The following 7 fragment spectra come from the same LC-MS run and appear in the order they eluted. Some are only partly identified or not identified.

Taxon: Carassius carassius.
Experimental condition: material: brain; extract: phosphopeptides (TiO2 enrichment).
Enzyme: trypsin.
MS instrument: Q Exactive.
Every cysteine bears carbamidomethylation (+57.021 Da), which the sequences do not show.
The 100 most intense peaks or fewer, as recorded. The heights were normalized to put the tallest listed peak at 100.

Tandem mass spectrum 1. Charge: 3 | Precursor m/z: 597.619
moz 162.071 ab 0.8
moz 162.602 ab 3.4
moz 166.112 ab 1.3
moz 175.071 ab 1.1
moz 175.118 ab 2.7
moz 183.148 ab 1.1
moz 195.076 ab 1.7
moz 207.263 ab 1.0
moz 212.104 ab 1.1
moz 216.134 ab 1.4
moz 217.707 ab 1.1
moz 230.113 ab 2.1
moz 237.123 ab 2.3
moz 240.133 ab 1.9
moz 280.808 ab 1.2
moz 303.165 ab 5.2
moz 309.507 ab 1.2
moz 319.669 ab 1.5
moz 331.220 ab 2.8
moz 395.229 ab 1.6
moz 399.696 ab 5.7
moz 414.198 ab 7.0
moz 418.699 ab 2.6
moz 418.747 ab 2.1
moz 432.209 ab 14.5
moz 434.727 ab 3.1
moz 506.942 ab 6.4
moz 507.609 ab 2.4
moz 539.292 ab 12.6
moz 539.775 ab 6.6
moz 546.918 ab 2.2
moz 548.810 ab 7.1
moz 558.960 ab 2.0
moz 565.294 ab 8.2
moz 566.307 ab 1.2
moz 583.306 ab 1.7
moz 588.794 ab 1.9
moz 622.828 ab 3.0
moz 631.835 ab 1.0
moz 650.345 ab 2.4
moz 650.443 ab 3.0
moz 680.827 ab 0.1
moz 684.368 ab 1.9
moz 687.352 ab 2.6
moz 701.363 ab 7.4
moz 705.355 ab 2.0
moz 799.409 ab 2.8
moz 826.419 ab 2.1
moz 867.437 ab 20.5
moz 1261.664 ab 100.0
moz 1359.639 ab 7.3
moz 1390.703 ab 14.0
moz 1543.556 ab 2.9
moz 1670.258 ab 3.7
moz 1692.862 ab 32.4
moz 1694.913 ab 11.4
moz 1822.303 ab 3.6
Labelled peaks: 175.118 (y1+); 331.220 (y2+); 166.112 (y2++); 701.363 (y6+); 1359.639 (y12+); 175.071 (b2+); 303.165 (b3+); 432.209 (b4+); 826.419 (b8+); 867.437 (y8-H3PO4+); 539.292 (y10-H3PO4++); 1261.664 (y12-H3PO4+); 1390.703 (y13-H3PO4+); 414.198 (b4-H2O+); 588.794 (b12-H3PO4++); 216.134 (int(SK)); 395.229 (int(PSPI))
Best candidate: SSKEPSPIPS(+79.97)PSADRR (fairly high, 95%)
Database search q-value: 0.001

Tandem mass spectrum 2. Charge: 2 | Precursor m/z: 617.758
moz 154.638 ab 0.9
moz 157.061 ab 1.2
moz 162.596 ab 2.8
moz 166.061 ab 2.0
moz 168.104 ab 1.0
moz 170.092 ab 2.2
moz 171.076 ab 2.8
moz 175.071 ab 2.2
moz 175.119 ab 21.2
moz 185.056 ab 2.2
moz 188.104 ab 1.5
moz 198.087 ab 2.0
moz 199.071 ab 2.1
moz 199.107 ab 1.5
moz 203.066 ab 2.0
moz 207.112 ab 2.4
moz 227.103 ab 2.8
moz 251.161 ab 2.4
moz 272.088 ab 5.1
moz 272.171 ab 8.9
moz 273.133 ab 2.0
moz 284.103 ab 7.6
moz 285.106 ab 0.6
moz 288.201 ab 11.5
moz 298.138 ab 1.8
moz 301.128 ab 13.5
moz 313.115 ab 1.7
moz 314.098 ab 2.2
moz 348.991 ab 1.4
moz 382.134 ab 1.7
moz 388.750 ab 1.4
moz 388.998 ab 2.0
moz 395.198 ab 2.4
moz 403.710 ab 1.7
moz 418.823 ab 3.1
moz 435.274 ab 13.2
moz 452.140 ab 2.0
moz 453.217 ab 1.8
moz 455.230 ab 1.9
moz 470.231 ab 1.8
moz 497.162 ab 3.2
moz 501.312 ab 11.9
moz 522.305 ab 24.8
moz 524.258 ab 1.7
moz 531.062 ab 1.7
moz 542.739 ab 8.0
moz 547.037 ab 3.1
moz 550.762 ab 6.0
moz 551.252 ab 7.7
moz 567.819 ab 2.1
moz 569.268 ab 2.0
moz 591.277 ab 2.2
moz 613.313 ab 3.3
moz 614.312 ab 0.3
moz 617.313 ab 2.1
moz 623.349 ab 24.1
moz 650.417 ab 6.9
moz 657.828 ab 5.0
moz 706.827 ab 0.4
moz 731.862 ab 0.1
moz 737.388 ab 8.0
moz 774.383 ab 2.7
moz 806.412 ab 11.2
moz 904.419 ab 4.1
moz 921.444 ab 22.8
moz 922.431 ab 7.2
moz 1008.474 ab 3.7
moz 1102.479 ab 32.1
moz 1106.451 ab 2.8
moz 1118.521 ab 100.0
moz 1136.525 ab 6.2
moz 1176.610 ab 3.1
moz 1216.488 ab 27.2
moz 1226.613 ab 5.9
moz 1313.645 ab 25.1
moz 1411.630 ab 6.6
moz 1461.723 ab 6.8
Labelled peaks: 175.119 (y1+); 288.201 (y2+); 435.274 (y3+); 522.305 (y4+); 623.349 (y5+); 737.388 (y6+); 1106.451 (y9+); 806.412 (y7-H3PO4+); 403.710 (y7-H3PO4++); 921.444 (y8-H3PO4+); 1008.474 (y9-H3PO4+); 198.087 (b2-H2O+); 199.071 (b2-NH3+); 313.115 (b3-H2O+); 314.098 (b3-NH3+); 188.104 (a2+)
Best candidate: QSDS(+79.97)NTSFLR (high, 99%)

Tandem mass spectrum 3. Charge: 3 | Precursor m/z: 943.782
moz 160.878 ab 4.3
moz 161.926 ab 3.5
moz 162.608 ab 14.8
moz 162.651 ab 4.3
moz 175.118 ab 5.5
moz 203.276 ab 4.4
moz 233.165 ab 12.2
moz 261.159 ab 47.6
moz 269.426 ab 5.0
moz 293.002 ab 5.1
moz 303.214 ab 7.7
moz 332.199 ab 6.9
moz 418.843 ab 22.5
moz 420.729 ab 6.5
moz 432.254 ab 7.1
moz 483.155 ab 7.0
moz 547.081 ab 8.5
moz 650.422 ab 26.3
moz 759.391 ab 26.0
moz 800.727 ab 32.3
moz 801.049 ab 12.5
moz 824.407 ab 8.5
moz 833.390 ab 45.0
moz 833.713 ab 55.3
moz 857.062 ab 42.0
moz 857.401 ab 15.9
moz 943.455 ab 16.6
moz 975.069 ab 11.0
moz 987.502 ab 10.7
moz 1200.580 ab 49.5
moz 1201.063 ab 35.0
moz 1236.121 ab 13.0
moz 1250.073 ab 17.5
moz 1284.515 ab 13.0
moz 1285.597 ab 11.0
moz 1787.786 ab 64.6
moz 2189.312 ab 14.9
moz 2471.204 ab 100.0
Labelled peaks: 175.118 (y1+); 303.214 (y2+); 432.254 (y3+); 759.391 (y6+); 1201.063 (y20++); 833.390 (y21+++); 857.062 (y22+++); 261.159 (b2+); 332.199 (b3+); 1200.580 (y21-H3PO4++); 2471.204 (y22-H3PO4+); 1236.121 (y22-H3PO4++); 233.165 (a2+); 857.401 (y22+++ M+1)
Best candidate: IFAPNTDQMHVVDHLKGS(+79.97)PTEEKR (fairly high, 85%)

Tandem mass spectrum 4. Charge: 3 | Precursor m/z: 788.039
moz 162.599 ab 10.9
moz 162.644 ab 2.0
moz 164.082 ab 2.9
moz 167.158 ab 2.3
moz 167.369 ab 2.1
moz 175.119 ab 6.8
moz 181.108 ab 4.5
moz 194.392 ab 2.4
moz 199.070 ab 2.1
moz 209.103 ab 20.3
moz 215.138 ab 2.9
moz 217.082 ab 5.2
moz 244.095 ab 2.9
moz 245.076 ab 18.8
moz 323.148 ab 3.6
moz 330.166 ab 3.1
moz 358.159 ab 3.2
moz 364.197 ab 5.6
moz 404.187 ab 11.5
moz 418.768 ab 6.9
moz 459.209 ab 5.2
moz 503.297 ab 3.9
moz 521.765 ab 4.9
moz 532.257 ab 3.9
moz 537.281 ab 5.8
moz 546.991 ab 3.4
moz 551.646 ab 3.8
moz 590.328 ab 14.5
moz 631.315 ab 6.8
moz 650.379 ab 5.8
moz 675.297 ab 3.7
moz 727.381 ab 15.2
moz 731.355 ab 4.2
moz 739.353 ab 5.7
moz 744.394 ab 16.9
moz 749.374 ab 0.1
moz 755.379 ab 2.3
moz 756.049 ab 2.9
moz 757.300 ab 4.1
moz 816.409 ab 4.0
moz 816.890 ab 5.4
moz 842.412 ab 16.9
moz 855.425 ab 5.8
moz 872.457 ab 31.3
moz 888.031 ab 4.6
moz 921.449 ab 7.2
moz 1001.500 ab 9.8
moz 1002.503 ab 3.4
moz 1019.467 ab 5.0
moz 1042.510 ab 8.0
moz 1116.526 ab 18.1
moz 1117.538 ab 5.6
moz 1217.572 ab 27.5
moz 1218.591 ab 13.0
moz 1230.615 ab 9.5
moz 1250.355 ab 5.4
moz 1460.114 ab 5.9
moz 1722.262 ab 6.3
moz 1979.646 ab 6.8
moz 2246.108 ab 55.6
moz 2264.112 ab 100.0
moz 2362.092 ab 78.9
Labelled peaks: 175.119 (y1+); 503.297 (y4+); 590.328 (y5+); 727.381 (y6+); 364.197 (y6++); 842.412 (y7+); 1042.510 (y9+); 521.765 (y9++); 1230.615 (y11+); 209.103 (b2+); 323.148 (b3+); 537.281 (b5+); 921.449 (b9-H3PO4+); 181.108 (a2+); 755.379 (prec-H3PO4+++); 2362.092 (prec+)
Best candidate: HANLTS(+79.97)SLDLSTSLDHSVQTR (low, 55%); else HANLTSS(+79.97)LDLSTSLDHSVQTR (low, 40%)
Too few site-determining ions to place the modification firmly.

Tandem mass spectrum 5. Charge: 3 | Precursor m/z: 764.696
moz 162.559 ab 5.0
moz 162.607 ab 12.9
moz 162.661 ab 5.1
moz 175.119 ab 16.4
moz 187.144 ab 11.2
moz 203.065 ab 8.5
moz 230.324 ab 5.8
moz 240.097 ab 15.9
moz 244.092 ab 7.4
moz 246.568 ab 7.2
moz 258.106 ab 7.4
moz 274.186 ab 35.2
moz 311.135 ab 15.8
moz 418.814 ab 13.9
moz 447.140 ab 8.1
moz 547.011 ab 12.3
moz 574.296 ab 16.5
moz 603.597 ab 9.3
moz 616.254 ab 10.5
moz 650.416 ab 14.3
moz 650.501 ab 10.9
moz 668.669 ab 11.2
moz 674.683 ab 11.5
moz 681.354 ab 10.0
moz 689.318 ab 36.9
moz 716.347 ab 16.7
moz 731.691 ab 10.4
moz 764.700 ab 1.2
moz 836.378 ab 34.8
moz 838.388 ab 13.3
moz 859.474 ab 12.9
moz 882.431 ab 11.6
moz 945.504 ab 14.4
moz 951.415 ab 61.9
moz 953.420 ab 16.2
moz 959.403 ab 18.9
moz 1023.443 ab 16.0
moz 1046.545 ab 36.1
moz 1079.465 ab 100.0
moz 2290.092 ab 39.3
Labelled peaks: 175.119 (y1+); 274.186 (y2+); 574.296 (y5+); 689.318 (y6+); 836.378 (y7+); 951.415 (y8+); 1079.465 (y10+); 258.106 (b2+); 240.097 (b2-H2O+); 311.135 (b3-H2O+); 681.354 (b6-H2O+); 203.065 (int(SD)); 244.092 (int(DQ))
Best candidate: EQALKELSDQAGADFDNADVR (fairly high, 90%)
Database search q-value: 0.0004

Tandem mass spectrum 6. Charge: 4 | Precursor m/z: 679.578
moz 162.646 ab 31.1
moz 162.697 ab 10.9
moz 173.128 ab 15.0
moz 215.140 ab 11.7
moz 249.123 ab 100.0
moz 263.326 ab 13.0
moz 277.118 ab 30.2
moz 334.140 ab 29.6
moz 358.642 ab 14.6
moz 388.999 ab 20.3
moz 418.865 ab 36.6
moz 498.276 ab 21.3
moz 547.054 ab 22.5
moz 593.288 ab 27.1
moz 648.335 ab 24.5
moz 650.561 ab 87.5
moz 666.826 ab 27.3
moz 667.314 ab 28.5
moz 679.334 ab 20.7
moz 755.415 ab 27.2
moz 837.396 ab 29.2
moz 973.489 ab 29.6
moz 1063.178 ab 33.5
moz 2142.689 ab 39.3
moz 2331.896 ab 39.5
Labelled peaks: 973.489 (y8+); 593.288 (y10++); 666.826 (y11++); 277.118 (b2+); 334.140 (b3+); 249.123 (a2+)
Best candidate: FEGLTIAQKS(+79.97)LDFPDTVERPEDK (low, 40%); else FEGLT(+79.97)IAQKSLDFPDTVERPEDK (very low, 20%)
Too few site-determining ions to place the modification firmly.

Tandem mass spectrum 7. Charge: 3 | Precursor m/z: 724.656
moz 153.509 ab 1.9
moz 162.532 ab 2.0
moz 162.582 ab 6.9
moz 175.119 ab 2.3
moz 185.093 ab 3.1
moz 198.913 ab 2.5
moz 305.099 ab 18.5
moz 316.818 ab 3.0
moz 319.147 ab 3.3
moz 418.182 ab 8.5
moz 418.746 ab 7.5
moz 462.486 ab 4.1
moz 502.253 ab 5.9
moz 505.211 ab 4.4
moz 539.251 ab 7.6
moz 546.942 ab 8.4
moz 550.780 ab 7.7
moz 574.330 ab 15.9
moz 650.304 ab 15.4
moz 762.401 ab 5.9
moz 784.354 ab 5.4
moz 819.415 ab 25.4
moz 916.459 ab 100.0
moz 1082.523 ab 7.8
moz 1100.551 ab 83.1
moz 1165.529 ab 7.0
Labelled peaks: 175.119 (y1+); 574.330 (y6+); 819.415 (y9+); 916.459 (y10+); 502.253 (y11++); 1100.551 (y12+); 550.780 (y12++); 305.099 (b2+); 418.182 (b3+); 505.211 (b4+); 185.093 (int(PS))
Best candidate: (+42.01)-MMLSSS(+79.97)VDVPSPGGMSAVAAR (low, 50%); else (+42.01)-MMLSS(+79.97)SVDVPSPGGMSAVAAR (low, 40%); else (+42.01)-MMLS(+79.97)SSVDVPSPGGMSAVAAR (very low, 10%)
Too few site-determining ions to place the modification firmly.